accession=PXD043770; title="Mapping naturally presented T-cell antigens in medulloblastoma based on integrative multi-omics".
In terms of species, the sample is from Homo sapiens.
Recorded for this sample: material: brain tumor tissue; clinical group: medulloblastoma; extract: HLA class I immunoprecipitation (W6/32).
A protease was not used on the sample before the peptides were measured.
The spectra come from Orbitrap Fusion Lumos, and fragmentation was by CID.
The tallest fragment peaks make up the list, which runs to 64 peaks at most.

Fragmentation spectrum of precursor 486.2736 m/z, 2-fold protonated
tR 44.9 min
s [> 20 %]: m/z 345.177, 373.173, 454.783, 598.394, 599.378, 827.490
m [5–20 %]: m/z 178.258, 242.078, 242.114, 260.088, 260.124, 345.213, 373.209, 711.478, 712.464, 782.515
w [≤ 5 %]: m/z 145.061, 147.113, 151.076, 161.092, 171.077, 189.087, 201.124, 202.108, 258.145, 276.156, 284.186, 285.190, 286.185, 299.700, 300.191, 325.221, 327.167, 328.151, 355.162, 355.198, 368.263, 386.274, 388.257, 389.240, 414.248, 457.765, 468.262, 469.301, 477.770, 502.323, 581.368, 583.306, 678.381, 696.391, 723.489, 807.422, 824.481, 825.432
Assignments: 147.113 -> y1; 276.156 -> y2; 389.240 -> y3; 502.323 -> y4; 599.378 -> y5; 300.191 -> y5++; 712.464 -> y6; 827.490 -> y7; 414.248 -> y7++; 457.765 -> y8++; 145.061 -> b2; 260.088 -> b3; 373.173 -> b4; 583.306 -> b6; 696.391 -> b7; 825.432 -> b8; 258.145 -> y2-H2O; 581.368 -> y5-H2O; 242.078 -> b3-H2O; 355.162 -> b4-H2O; 678.381 -> b7-H2O; 807.422 -> b8-H2O; 345.177 -> a4
ID: GSDLPIIEK 99%
Chemical formula: C43H74N10O15 | Precursor error: -0.9 ppm | Share of listed intensity explained: 55% | Protein: Phosphatidylinositide phosphatase SAC2 (INPP5F, Q9Y2H2) | Position in protein: 738-746 | Organism: Homo sapiens